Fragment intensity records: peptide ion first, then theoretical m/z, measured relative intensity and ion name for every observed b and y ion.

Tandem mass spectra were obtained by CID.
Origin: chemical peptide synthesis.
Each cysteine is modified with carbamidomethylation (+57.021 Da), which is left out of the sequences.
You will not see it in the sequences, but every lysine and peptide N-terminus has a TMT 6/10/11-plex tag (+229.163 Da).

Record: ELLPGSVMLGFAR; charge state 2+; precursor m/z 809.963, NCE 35
{359.2128, 240} = b1
{450.2459, 20} = y4
{472.2969, 480} = b2
{517.7762, 10} = y10^2
{563.3300, 20} = y5
{585.3809, 679} = b3
{682.4337, 30} = b4
{694.3705, 30} = y6
{739.4551, 30} = b5
{793.4389, 40} = y7
{826.4872, 20} = b6
{880.4709, 10} = y8
{925.5556, 50} = b7
{937.4924, 40} = y9
{1034.5452, 999} = y10
{1056.5961, 40} = b8
{1147.6293, 170} = y11
{1169.6802, 40} = b9
{1226.7017, 30} = b10
{1260.7133, 130} = y12
{1373.7700, 40} = b11
{1444.8071, 30} = b12

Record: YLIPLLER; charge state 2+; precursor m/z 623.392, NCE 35
{175.1190, 20} = y1
{304.1616, 10} = y2
{393.2336, 330} = b1
{417.2456, 20} = y3
{506.3176, 999} = b2
{530.3297, 20} = y4
{627.3824, 300} = y5
{716.4544, 30} = b4
{740.4665, 250} = y6
{829.5385, 360} = b5
{853.5505, 470} = y7
{942.6226, 190} = b6
{1071.6652, 330} = b7

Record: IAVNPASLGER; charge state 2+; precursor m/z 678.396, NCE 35
{316.6718, 20} = y6^2
{343.2543, 400} = b1
{361.1830, 30} = y3
{414.2914, 420} = b2
{474.2671, 50} = y4
{513.3598, 410} = b3
{561.2991, 60} = y5
{627.4027, 619} = b4
{632.3362, 20} = y6
{724.4555, 40} = b5
{729.3890, 430} = y7
{795.4926, 150} = b6
{843.4319, 500} = y8
{882.5247, 160} = b7
{942.5003, 380} = y9
{995.6087, 90} = b8
{1013.5374, 999} = y10
{1052.6301, 60} = b9
{1181.6727, 260} = b10

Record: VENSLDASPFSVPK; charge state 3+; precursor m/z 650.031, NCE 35
{329.2386, 30} = b1
{376.2757, 76} = y1
{452.2787, 106} = y6^2
{473.3285, 999} = y2
{572.3242, 61} = b3
{588.8267, 45} = y9^2
{659.3562, 30} = b4
{772.4402, 15} = b5
{810.4276, 45} = y13^2
{887.4672, 15} = b6
{903.5501, 30} = y6
{958.5043, 45} = b7
{1045.5364, 166} = b8

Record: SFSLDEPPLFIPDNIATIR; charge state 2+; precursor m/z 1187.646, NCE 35
{460.2878, 20} = y4
{464.2707, 50} = b2
{551.3027, 100} = b3
{573.3719, 10} = y5
{664.3867, 90} = b4
{687.4148, 350} = y6
{733.9219, 40} = y13^2
{779.4137, 989} = b5
{802.4418, 10} = y7
{899.4945, 500} = y8
{908.4563, 779} = b6
{1005.5090, 50} = b7
{1012.5786, 160} = y9
{1102.5618, 20} = b8
{1159.6470, 100} = y10
{1215.6459, 60} = b9
{1272.7311, 30} = y11
{1362.7142, 160} = b10
{1369.7838, 120} = y12
{1466.8365, 999} = y13
{1475.7983, 310} = b11
{1595.8792, 480} = y14
{1687.8781, 150} = b13
{1710.9061, 110} = y15
{1823.9902, 30} = y16
{1911.0222, 50} = y17
{1915.0050, 10} = b15

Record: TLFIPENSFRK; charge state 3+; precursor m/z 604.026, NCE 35
{188.6415, 20} = y1^2
{331.2179, 150} = b1
{340.2263, 40} = y3^2
{376.2757, 220} = y1
{383.7423, 30} = y4^2
{440.7637, 999} = y5^2
{444.3019, 160} = b2
{505.2850, 20} = y6^2
{532.3768, 10} = y2
{553.8114, 300} = y7^2
{591.3704, 440} = b3
{610.3535, 90} = y8^2
{683.8876, 370} = y9^2
{704.4544, 629} = b4
{717.9008, 140} = b10^2
{740.4297, 500} = y10^2
{766.4773, 20} = y4
{801.5072, 20} = b5
{880.5202, 30} = y5
{930.5498, 330} = b6
{1009.5628, 20} = y6
{1044.5928, 20} = b7
{1106.6156, 270} = y7
{1131.6248, 10} = b8
{1219.6996, 20} = y8

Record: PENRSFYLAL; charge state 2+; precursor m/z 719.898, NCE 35
{407.2245, 30} = b5^2
{456.2656, 180} = b2
{480.7587, 70} = b6^2
{562.2903, 440} = b7^2
{570.3085, 40} = b3
{618.8323, 939} = b8^2
{626.3548, 60} = y5
{654.3509, 999} = b9^2
{726.4096, 10} = b4
{813.4417, 10} = b5
{869.4880, 30} = y7
{960.5101, 30} = b6
{983.5309, 200} = y8
{1112.5735, 10} = y9
{1123.5734, 80} = b7
{1236.6575, 50} = b8
{1307.6946, 10} = b9

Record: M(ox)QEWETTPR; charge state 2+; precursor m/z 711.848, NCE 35
{272.1717, 126} = y2
{373.2194, 80} = y3
{377.2056, 103} = b1
{459.7194, 23} = y7^2
{474.2671, 999} = y4
{505.2642, 23} = b2
{523.7487, 23} = y8^2
{603.3097, 80} = y5
{634.3068, 505} = b3
{789.3890, 700} = y6
{820.3861, 57} = b4
{918.4316, 138} = y7
{949.4287, 873} = b5
{1046.4901, 218} = y8
{1050.4763, 92} = b6
{1151.5240, 276} = b7
{1248.5768, 11} = b8

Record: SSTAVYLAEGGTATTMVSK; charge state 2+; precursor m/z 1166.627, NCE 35
{376.2757, 170} = y1
{404.2343, 60} = b2
{463.3078, 250} = y2
{505.2820, 160} = b3
{562.3762, 180} = y3
{562.8128, 40} = y9^2
{576.3190, 599} = b4
{675.3875, 999} = b5
{691.3633, 10} = y12^2
{693.4167, 160} = y4
{794.4644, 230} = y5
{829.4371, 40} = y14^2
{838.4508, 919} = b6
{878.9713, 20} = y15^2
{895.5120, 360} = y6
{951.5349, 919} = b7
{965.0137, 30} = y17^2
{966.5491, 240} = y7
{1022.5720, 599} = b8
{1067.5968, 200} = y8
{1124.6183, 410} = y9
{1151.6146, 380} = b9
{1181.6398, 709} = y10
{1208.6360, 130} = b10
{1265.6575, 140} = b11
{1310.6824, 579} = y11
{1366.7052, 250} = b12
{1381.7195, 849} = y12
{1437.7423, 140} = b13
{1494.8035, 500} = y13
{1538.7899, 80} = b14
{1639.8376, 130} = b15
{1657.8668, 519} = y14
{1756.9353, 140} = y15
{1770.8782, 50} = b16
{1827.9724, 50} = y16
{1869.9465, 110} = b17
{1929.0200, 30} = y17
{1956.9785, 40} = b18

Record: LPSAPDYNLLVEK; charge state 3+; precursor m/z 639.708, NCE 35
{343.2543, 62} = b1
{359.2390, 31} = y4^2
{376.2757, 406} = y1
{415.7811, 16} = y5^2
{472.8026, 16} = y6^2
{505.3183, 999} = y2
{527.3391, 47} = b3
{598.3762, 140} = b4
{604.3867, 796} = y3
{611.8477, 47} = y8^2
{660.3741, 16} = y9^2
{717.4708, 312} = y4
{787.9350, 47} = y12^2
{810.4559, 31} = b6
{830.5549, 16} = y5
{973.5192, 31} = b7
{1087.5621, 62} = b8
{1200.6462, 62} = b9

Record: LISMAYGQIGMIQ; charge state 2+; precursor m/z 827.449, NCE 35
{260.1605, 212} = y2
{343.2543, 91} = b1
{391.2010, 30} = y3
{448.2224, 363} = y4
{456.3383, 272} = b2
{543.3704, 212} = b3
{561.3065, 393} = y5
{674.4108, 272} = b4
{689.3651, 151} = y6
{745.4479, 696} = b5
{746.3865, 726} = y7
{908.5113, 726} = b6
{909.4499, 515} = y8
{965.5328, 121} = b7
{980.4870, 272} = y9
{1093.5913, 757} = b8
{1111.5275, 91} = y10
{1198.5594, 272} = y11
{1206.6754, 999} = b9
{1263.6969, 212} = b10
{1311.6436, 61} = y12
{1394.7373, 908} = b11
{1507.8214, 424} = b12

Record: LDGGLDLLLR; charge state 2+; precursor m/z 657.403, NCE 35
{288.2030, 10} = y2
{315.2027, 40} = y5^2
{343.2543, 80} = b1
{401.2871, 10} = y3
{458.2812, 519} = b2
{514.3712, 999} = y4
{515.3027, 190} = b3
{572.3242, 30} = b4
{629.3981, 30} = y5
{685.4082, 40} = b5
{799.5036, 90} = y7
{800.4351, 959} = b6
{856.5251, 500} = y8
{913.5192, 170} = b7
{971.5520, 150} = y9
{1026.6033, 180} = b8
{1139.6874, 130} = b9

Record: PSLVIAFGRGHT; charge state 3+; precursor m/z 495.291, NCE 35
{314.1459, 110} = y3
{337.6721, 80} = y6^2
{373.1906, 180} = y7^2
{414.2550, 20} = b2
{429.7327, 190} = y8^2
{470.2470, 40} = y4
{527.3391, 619} = b3
{585.8635, 50} = b9^2
{614.3742, 130} = b10^2
{626.4075, 999} = b4
{674.3369, 410} = y6
{682.9036, 529} = b11^2
{739.4915, 340} = b5
{745.3740, 350} = y7
{810.5287, 200} = b6
{858.4581, 80} = y8

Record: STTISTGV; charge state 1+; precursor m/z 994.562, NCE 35
{317.2022, 80} = b1
{418.2499, 150} = b2
{476.2715, 10} = y5
{519.2976, 719} = b3
{577.3192, 10} = y6
{632.3817, 999} = b4
{678.3668, 10} = y7
{719.4137, 799} = b5
{820.4614, 559} = b6
{877.4828, 699} = b7